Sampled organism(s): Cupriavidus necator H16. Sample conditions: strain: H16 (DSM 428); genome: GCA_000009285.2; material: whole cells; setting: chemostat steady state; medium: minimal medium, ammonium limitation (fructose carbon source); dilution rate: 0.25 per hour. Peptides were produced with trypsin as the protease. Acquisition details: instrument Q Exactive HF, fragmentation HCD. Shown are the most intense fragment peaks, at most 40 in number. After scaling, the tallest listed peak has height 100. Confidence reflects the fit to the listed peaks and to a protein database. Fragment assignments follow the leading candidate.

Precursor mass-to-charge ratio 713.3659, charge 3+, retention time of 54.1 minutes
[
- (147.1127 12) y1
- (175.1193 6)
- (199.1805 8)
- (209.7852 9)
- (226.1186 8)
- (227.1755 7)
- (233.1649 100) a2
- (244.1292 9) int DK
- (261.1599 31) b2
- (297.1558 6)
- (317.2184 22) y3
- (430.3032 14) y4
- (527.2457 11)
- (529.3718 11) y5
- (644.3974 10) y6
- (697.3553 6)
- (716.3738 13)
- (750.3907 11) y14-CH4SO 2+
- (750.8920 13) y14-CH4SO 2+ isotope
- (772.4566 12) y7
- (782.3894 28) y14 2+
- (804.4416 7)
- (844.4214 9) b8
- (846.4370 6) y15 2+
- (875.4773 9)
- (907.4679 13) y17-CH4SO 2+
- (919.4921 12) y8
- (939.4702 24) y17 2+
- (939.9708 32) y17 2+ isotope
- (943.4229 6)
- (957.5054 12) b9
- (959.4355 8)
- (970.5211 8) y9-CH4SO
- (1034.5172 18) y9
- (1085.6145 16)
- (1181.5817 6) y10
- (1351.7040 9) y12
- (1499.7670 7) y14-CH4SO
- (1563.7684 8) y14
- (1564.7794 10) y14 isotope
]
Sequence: FLADKPN(+0.98)GLFDM(+15.99)QDVLGLK
Confidence: 95%
Competing matches: none
Mods: deamidation on N7 and oxidation on M12 | Elemental formula: C97H152N22O30S | Mass error: -0.3 ppm | Share of listed intensity explained: 79% | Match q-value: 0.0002 | Source protein: 4-hydroxy-tetrahydrodipicolinate reductase (dapB, Q0K705) | Protein positions: 247-265 | Species: Cupriavidus necator | Measured neutral mass: 2137.076 Da | Residues the ladder does not order: F1-L2, A3-D4, P6-N7, G17-L18